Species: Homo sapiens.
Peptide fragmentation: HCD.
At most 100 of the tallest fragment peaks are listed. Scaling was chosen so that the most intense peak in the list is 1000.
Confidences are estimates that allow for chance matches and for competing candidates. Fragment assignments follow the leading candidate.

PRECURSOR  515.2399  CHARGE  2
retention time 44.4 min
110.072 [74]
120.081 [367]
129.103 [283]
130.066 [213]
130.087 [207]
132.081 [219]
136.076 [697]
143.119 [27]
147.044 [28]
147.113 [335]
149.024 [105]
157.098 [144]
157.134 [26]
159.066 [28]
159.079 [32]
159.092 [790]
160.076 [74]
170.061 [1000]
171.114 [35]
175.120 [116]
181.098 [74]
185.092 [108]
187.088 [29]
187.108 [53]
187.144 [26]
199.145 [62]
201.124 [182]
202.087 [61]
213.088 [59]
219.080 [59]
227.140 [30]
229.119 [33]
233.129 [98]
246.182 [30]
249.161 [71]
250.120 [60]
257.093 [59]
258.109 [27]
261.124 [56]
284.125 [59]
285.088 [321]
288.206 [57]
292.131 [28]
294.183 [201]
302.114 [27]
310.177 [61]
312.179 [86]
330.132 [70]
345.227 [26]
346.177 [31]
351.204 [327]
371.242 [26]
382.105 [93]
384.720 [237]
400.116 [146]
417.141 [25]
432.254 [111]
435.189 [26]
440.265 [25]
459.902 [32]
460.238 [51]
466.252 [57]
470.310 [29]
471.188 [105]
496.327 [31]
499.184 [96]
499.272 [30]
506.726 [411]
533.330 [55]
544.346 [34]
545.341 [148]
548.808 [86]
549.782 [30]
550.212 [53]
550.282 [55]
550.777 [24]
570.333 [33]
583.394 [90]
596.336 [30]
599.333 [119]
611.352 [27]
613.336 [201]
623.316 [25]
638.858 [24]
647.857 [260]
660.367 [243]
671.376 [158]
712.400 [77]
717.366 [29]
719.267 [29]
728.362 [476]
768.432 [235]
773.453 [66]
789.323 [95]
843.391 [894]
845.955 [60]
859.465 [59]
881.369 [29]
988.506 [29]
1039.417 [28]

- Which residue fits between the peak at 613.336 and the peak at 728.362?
  The peaks are 115.026 apart, matching aspartate (D) with residue mass 115.027.

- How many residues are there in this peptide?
  Length: 8 residues.

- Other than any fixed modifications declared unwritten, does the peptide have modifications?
  No, there is none to report.

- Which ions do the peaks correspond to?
  843.391	y7+
159.092	immonium W
136.076	immonium Y
728.362	y6+
506.726	p-NH3++
120.081	immonium F
147.113	y1+
351.204	y3+
129.103	y1-H2O+
130.087	y1-NH3+
613.336	y5+
294.183	y2+
330.132	int DDV
302.114	b2+
435.189	int DVYG
417.141	b3+

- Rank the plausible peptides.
  WDDVYGFK
Match probability: 99%

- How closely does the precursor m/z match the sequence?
  The calculated value is m/z 515.2374, and the resulting error is +4.8 ppm.

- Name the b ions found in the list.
  b2 and b3.